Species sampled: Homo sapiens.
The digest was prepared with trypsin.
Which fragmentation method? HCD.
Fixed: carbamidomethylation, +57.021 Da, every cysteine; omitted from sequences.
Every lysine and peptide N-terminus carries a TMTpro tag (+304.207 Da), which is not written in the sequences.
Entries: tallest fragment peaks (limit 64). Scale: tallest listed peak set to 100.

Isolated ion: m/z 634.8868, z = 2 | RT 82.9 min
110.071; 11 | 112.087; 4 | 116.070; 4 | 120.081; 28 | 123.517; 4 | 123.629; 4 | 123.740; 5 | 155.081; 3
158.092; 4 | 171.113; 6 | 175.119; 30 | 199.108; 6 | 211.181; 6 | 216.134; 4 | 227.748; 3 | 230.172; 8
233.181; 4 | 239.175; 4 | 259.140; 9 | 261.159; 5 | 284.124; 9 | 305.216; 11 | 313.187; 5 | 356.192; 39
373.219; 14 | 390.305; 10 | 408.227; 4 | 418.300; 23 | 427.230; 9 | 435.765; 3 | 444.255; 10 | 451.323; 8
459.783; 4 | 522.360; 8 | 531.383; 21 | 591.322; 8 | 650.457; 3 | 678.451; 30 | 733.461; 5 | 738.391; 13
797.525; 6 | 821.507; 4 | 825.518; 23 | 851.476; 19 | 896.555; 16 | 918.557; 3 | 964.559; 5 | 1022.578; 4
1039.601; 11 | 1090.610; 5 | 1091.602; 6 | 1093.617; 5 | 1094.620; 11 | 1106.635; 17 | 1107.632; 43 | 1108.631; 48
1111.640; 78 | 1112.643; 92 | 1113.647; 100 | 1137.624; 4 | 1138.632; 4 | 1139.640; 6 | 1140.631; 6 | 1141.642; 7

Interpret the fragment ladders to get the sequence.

Precursor m/z 634.8868 at 2+ works out to 1267.759 Da neutral mass.

y ions, from the C-terminus, starting at water plus a proton (19.018):
y1 175.119: +156.101 = R
y3 373.219: +198.100 = perhaps P + T (order unknown)
y4 444.255: +71.036 = A
y5 591.322: +147.067 = F
y6 738.391: +147.069 = F
y7 851.476: +113.085 = L/I
MH+ - last y ion: 417.29 = L/I with the terminal +304.21

From the N-terminus, the b series, with one proton (1.007) as its origin:
b1 418.300: +417.293 = L/I with the terminal +304.21
b2 531.383: +113.083 = L/I
b3 678.451: +147.068 = F
b4 825.518: +147.067 = F
b5 896.555: +71.037 = A
From the last b ion to the whole peptide (MH+, less water): 354.20 = an unassigned stretch

That gives LLFFA<gap 198.100>R; these steps do not settle the rest. L = Leu or Ile.

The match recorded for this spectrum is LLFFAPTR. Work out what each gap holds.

198.100: PT, 198.100 by calculation
The peptide's calculated mass is 1267.761 Da.

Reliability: 99%
Marked peaks:
| m/z | ion |
|---|---|
| 112.09 | Imm-R-NH3 |
| 120.08 | Imm-F |
| 158.09 | y1-NH3 |
| 175.12 | y1 |
| 259.14 | y2-NH3 |
| 305.22 | cleaved tag |
| 356.19 | y3-NH3 |
| 373.22 | y3 |
| 390.31 | a1 |
| 408.23 | int(LFF) |
| 418.30 | b1 |
| 427.23 | y4-NH3 |
| 444.26 | y4 |
| 531.38 | b2 |
| 591.32 | y5 |
| 650.46 | a3 |
| 678.45 | b3 |
| 738.39 | y6 |
| 797.53 | a4 |
| 825.52 | b4 |
| 851.48 | y7 |
| 896.56 | b5 |